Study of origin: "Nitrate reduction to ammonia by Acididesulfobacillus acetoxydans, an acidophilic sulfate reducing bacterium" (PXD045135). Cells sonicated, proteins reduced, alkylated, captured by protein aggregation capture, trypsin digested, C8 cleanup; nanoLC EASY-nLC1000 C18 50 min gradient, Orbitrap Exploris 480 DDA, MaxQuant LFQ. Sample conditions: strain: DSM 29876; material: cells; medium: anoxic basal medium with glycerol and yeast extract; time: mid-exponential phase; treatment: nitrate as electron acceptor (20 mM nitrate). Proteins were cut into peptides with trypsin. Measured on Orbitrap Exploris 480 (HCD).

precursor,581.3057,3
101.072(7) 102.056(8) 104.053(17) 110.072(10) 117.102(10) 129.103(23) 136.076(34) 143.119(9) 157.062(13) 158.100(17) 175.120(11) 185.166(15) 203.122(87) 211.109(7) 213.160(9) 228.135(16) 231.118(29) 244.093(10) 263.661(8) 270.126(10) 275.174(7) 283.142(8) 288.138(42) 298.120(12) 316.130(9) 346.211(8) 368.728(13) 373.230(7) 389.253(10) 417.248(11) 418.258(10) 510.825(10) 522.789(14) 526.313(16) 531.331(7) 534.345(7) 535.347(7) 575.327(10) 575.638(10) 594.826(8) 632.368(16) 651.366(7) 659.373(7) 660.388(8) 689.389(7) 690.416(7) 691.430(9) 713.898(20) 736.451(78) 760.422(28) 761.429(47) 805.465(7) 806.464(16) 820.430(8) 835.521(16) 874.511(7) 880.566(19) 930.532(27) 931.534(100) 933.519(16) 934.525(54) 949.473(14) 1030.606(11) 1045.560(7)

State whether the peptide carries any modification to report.
None.

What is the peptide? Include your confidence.
EWYNEGKVPLHTLR (99%)

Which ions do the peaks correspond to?
102.056 [a1] | 110.072 [imm. H] | 136.076 [imm. Y] | 175.120 [y1] | 263.661 [y4 2+] | 288.138 [a2] | 298.120 [b2-H2O] | 316.130 [b2] | 368.728 [y6 2+] | 389.253 [y3] | 418.258 [y7 2+] | 510.825 [y9 2+] | 526.313 [y4] | 575.638 [p-NH3 3+] | 632.368 [y11 2+] | 713.898 [y12 2+] | 736.451 [y6] | 835.521 [y7]

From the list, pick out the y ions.
y1, y3, y4, y6, y7, y9, y11 and y12.